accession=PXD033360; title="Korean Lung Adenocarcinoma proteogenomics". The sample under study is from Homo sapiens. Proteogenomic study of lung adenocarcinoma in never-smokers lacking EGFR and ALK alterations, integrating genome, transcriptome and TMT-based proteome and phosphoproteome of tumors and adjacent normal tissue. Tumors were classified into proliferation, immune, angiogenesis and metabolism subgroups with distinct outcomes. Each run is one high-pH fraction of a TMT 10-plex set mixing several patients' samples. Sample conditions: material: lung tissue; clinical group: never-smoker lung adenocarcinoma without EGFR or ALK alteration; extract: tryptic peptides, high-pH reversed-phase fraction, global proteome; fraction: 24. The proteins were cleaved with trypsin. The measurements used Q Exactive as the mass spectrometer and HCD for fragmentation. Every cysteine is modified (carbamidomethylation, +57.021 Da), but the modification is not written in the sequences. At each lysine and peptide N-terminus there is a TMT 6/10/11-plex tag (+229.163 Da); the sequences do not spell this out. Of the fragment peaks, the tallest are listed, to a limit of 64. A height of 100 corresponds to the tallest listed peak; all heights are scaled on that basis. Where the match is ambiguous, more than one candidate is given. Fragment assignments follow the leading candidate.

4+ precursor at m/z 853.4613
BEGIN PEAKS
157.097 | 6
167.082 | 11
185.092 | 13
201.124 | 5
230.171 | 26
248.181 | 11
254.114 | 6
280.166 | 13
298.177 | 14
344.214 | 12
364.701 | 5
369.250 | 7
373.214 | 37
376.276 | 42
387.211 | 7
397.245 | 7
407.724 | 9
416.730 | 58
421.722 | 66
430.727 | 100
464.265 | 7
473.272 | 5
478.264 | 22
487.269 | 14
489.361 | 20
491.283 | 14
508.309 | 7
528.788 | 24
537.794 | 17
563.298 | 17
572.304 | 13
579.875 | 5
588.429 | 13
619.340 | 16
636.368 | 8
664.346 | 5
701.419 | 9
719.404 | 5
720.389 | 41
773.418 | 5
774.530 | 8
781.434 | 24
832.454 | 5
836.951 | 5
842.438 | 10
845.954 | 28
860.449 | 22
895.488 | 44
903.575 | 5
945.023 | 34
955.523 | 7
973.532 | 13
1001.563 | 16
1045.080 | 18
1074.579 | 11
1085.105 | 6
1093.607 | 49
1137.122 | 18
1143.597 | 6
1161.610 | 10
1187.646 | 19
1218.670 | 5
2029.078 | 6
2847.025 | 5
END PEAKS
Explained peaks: 376.276 is y1+ +K | 489.361 is y2+ +I | 588.429 is y3+ +V | 774.530 is y5+ +SV | 903.575 is y6+ +E | 579.875 is y8++ +RV | 701.419 is y11++ +GGE | 781.434 is y12++ +C | 845.954 is y13++ +E | 895.488 is y14++ +V | 945.023 is y15++ +V | 1001.563 is y16++ +L | 1045.080 is y17++ +S | 1093.607 is y18++ +P | 1137.122 is y19++ +S | 1187.646 is y20++ +T | 344.214 is b1+ +N | 491.283 is b2+ +F | 619.340 is b3+ +Q | 836.951 is y13-H2O++ | 473.272 is b2-H2O+ | 773.418 is b5-CH4SO+ | 860.449 is b6-CH4SO+ | 973.532 is b7-CH4SO+ | 1074.579 is b8-CH4SO+ | 1161.610 is b9-CH4SO+ | 280.166 is internal-PSL-H2O | 298.177 is internal-PSL | 397.245 is internal-PSLV | 230.171 is whole tag
Assignment: NFQM(ox)ASITSPSLVVECGGERVESVVIK 90%
Chemical formula: C142[13C]8H250N36[15N]2O47S2
Theoretical neutral mass: 3409.7991 Da
Precursor error: +5.0 ppm
Intensity explained: 48%
Cleavages seen: 19 of 26
Organism: Homo sapiens
Observed mass: 3409.816 Da
Residues the ladder does not order: M4-I7, G17-E19, R20-V21, S23-V24